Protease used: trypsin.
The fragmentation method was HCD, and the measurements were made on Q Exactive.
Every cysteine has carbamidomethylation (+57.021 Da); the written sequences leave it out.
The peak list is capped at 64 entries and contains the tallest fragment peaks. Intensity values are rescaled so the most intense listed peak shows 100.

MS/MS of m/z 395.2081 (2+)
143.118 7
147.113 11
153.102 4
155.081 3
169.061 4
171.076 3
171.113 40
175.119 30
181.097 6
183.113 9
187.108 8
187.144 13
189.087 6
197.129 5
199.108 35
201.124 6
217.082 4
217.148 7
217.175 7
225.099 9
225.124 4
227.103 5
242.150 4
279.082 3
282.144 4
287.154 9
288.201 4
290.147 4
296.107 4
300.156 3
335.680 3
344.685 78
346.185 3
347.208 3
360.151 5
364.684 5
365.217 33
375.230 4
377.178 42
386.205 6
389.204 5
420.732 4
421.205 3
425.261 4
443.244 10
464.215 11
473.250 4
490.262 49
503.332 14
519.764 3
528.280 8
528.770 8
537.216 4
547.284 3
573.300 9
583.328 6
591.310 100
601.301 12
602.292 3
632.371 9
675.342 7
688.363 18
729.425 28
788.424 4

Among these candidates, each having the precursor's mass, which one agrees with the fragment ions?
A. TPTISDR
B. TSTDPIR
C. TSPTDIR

A, sequence TPTISDR.

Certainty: 0.99
Ion assignments:
171.113	a2
175.119	y1
181.097	b2-H2O
183.113	internal-IS-H2O
199.108	b2
201.124	internal-IS
282.144	b3-H2O
287.154	y5-H2O 2+
290.147	y2
300.156	b3
335.680	y6-H2O 2+
344.685	y6 2+
360.151	y3-NH3
377.178	y3
386.205	precursor-H2O 2+
490.262	y4
573.300	y5-H2O
591.310	y5
688.363	y6